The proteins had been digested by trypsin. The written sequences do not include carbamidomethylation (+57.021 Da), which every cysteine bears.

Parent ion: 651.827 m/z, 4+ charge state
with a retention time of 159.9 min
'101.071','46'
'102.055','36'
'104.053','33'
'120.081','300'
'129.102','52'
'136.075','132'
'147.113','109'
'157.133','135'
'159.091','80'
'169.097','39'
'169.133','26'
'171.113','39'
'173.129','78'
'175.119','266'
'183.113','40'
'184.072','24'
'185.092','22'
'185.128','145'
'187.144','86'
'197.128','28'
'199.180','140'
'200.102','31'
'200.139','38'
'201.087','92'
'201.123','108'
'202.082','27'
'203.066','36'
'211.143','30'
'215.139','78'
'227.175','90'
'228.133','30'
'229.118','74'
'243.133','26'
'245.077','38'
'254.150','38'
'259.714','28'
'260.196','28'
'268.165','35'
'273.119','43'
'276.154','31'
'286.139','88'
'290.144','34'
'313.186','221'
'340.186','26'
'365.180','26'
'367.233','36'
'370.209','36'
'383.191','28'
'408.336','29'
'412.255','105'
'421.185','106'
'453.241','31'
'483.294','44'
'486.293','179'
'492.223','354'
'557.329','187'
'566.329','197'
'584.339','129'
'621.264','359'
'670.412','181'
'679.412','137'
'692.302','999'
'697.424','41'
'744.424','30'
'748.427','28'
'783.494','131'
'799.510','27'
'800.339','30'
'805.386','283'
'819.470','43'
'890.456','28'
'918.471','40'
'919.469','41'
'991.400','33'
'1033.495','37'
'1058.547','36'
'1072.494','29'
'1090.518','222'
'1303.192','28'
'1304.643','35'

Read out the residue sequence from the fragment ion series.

With m/z 651.827 and charge 4+, the precursor has a neutral mass of 2603.279 Da.

y series, reading in from the C-terminus, initial value water plus a proton (19.018):
y1 175.119: +156.101 = R
y2 290.144: +115.025 = D
y3 421.185: +131.041 = M
y4 492.223: +71.038 = A
y5 621.264: +129.041 = E
y6 692.302: +71.038 = A
y7 805.386: +113.084 = L/I
y8 918.471: +113.085 = L/I
y9 1033.495: +115.024 = D
y10 1090.518: +57.023 = G
y12 1304.643: +214.125 = a gap that could be L/I + T
The last y ion falls 1299.64 short of MH+, which corresponds to residues left unassigned

Reading the b ions from the N-terminus, with a proton (1.007) as the start:
b2 185.128: +184.121 = a gap that could be A + L/I
b3 313.186: +128.058 = Q
b4 412.255: +99.069 = V
b5 483.294: +71.039 = A
b6 584.339: +101.045 = T
b7 697.424: +113.085 = L/I

The complement of y 1304.643 lies 603.23 from b 697.424: residues left unassigned

So far the sequence reads [184.121 Da]QVATL[603.23 Da][214.125 Da]GDLLAEAMDR, with masses in place of the unread parts. L = Leu or Ile.

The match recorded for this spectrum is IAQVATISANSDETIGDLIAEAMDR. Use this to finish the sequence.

The gap of 184.121 is IA, calculated 184.121.
The gap of 603.23 is SANSDE, calculated 603.214.
The gap of 214.125 is TI, calculated 214.132.
The peptide's calculated mass is 2603.275 Da.

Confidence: almost certain
Fragment assignments: 175.119 -> y1 | 290.144 -> y2 | 421.185 -> y3 | 492.223 -> y4 | 621.264 -> y5 | 692.302 -> y6 | 805.386 -> y7 | 918.471 -> y8 | 1033.495 -> y9 | 1090.518 -> y10 | 1304.643 -> y12 | 185.128 -> b2 | 313.186 -> b3 | 412.255 -> b4 | 483.294 -> b5 | 584.339 -> b6 | 697.424 -> b7 | 273.119 -> y2-NH3 | 566.329 -> b6-H2O | 679.412 -> b7-H2O | 157.133 -> a2 | 171.113 -> int. VA | 173.129 -> int. IS-CO | 183.113 -> int. IS-H2O | 184.072 -> int. NS-H2O | 187.144 -> int. TI-CO | 197.128 -> int. TI-H2O | 199.180 -> int. LI-CO | 200.102 -> int. AQ | 200.139 -> int. QV-CO | 201.087 -> int. AE | 201.123 -> int. IS | 202.082 -> int. NS | 203.066 -> int. SD | 215.139 -> int. TI | 227.175 -> int. LI | 228.133 -> int. QV | 229.118 -> int. DL | 245.077 -> int. DE | 286.139 -> int. IGD | 370.209 -> int. AQVA | 101.071 -> Imm-Q | 102.055 -> Imm-E | 104.053 -> Imm-M | 919.469 -> y8 M+1